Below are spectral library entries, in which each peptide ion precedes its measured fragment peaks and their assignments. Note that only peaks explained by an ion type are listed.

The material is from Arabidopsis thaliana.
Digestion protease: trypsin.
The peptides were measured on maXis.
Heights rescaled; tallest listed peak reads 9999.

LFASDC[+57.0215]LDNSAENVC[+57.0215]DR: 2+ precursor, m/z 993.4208
(233.166 1162) = a2
(261.160 4157) = b2
(332.197 3050) = b3
(419.232 1509) = b4
(450.177 9974) = y3
(534.252 2056) = b5
(549.243 2696) = y4
(663.286 8190) = y5
(676.279 1823) = b6-H2O
(694.288 2340) = b6
(792.332 3942) = y6
(854.328 875) = y15-H2O++
(863.346 9999) = y15++
(922.393 2533) = b8
(950.398 4457) = y8
(984.912 6638) = precursor-NH3++
(1036.442 1315) = b9
(1064.447 4408) = y9
(1105.455 1266) = b10-H2O
(1123.473 3330) = b10
(1179.467 6531) = y10
(1323.554 1266) = b12
(1452.582 3576) = y12
(1536.664 2378) = b14
Probability: 0.99

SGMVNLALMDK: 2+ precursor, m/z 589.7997
(262.139 5029) = y2
(276.101 3102) = b3
(298.211 1912) = int. LAL
(299.171 5964) = int. NLA
(327.203 2251) = int. VNL
(360.160 1147) = int. LMD
(375.171 1244) = b4
(393.180 7309) = y3
(398.241 2123) = int. VNLA
(412.254 2737) = int. NLAL
(506.264 8238) = y4
(577.301 8342) = y5
(690.383 4684) = y6
(787.407 1886) = y7-NH3
(804.430 9999) = y7
(903.495 6939) = y8
(1034.537 1204) = y9
Probability: 0.99

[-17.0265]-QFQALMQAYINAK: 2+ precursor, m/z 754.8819
(332.191 1488) = y3
(359.168 828) = a3
(387.165 9999) = b3
(441.180 773) = b4-NH3
(445.281 1610) = y4
(458.202 8754) = b4
(571.286 3877) = b5
(608.341 2359) = y5
(679.378 2693) = y6
(790.412 1835) = y7-NH3
(807.434 2925) = y7
(901.419 861) = b8
(938.473 4765) = y8
Probability: 0.99

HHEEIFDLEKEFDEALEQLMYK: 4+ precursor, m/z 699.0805
(310.174 2942) = y2
(441.217 4763) = y3
(502.233 3215) = b8-H2O++
(533.205 3315) = b4
(554.300 2505) = y4
(646.294 2368) = b5
(682.356 6923) = y5
(811.402 9999) = y6
(890.892 2595) = b14-H2O++
(908.380 4172) = b7
(924.479 2578) = y7
(926.418 2250) = b15-H2O++
(995.520 2568) = y8
(1021.476 3679) = b8
Probability: 0.99